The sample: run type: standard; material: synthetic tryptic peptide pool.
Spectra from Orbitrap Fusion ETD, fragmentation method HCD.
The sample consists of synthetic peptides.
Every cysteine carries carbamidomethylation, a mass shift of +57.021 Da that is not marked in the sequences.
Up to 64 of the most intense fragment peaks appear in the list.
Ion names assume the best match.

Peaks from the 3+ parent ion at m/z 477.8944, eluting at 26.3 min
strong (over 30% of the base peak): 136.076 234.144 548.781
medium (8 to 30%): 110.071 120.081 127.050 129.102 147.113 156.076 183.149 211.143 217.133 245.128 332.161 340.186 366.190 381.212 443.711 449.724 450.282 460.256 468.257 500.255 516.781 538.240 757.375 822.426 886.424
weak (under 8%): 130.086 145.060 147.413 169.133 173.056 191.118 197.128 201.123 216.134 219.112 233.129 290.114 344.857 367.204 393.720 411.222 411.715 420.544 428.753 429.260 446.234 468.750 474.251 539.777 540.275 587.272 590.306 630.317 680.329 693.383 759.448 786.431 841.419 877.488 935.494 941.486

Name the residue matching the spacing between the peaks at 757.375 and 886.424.
Observed difference: 129.049. Matching residue: glutamate (E). Residue mass: 129.043.

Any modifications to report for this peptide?
Yes, the peptide bears oxidation on M10.

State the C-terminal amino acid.
H, histidine.

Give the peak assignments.
m/z 156.08: y1+
m/z 587.27: y4+
m/z 757.38: y6+
m/z 886.42: y7+
m/z 443.71: y7++
m/z 500.26: y8++
m/z 548.78: y9++
m/z 366.19: y9+++
m/z 630.32: y10++
m/z 420.54: y10+++
m/z 173.06: b2+
m/z 693.38: y6-CH4SO+
m/z 822.43: y7-CH4SO+
m/z 411.72: y7-CH4SO++
m/z 935.49: y8-CH4SO+
m/z 468.26: y8-CH4SO++
m/z 516.78: y9-CH4SO++
m/z 539.78: y9-H2O++
m/z 540.28: y9-NH3++
m/z 145.06: a2+
m/z 183.15: int. PL-CO
m/z 211.14: int. PL
m/z 340.19: int. PLE
m/z 411.22: int. PLEA
m/z 474.25: int. AVRM(ox)
m/z 110.07: Imm-H
m/z 136.08: Imm-Y
m/z 468.75: y8-CH4SO++ M+1

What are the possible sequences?
GDYPLEAVRM(ox)QH (0.99)